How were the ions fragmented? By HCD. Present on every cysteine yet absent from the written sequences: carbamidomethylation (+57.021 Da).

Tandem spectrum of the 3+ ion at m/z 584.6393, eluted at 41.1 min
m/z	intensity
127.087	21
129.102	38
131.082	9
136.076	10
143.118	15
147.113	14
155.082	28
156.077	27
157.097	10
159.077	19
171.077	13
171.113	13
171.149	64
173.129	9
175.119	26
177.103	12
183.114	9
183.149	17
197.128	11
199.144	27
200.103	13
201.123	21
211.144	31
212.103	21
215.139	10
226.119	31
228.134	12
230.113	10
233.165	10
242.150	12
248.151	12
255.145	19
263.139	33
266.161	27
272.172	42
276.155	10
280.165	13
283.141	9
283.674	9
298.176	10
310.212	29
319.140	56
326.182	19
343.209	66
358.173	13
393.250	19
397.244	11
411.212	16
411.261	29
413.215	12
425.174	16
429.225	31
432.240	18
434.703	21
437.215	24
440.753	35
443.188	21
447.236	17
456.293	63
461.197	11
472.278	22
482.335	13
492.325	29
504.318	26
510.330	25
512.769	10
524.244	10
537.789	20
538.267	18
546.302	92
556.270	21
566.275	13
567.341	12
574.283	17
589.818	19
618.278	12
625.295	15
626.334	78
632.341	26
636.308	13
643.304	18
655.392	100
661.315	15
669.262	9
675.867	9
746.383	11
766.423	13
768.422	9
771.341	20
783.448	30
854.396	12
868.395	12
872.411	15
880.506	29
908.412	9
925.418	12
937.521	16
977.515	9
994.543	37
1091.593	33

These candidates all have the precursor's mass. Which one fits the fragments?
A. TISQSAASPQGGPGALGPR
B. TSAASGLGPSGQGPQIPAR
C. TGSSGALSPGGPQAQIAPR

Answer: C
The matched b and y ions number 3 for A, 3 for B and 18 for C.

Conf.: 99%
Identified fragments:
m/z 175.119: y1
m/z 272.172: y2
m/z 343.209: y3
m/z 456.293: y4
m/z 655.392: y6
m/z 783.448: y7
m/z 880.506: y8
m/z 440.753: y8²⁺
m/z 937.521: y9
m/z 994.543: y10
m/z 1091.593: y11
m/z 546.302: y11²⁺
m/z 589.818: y12²⁺
m/z 159.077: b2
m/z 461.197: b6
m/z 574.283: b7
m/z 661.315: b8
m/z 872.411: b11
m/z 255.145: y2-NH3
m/z 326.182: y3-NH3
m/z 766.423: y7-NH3
m/z 432.240: y8-NH3²⁺
m/z 977.515: y10-NH3
m/z 537.789: y11-NH3²⁺
m/z 443.188: b6-H2O
m/z 556.270: b7-H2O
m/z 643.304: b8-H2O
m/z 854.396: b11-H2O
m/z 131.082: a2
m/z 212.103: int(PGG)
m/z 242.150: int(GAL)
m/z 280.165: int(LSP-H2O)
m/z 283.141: int(GPQ)
m/z 298.176: int(LSP)
m/z 437.215: int(PGGPQ)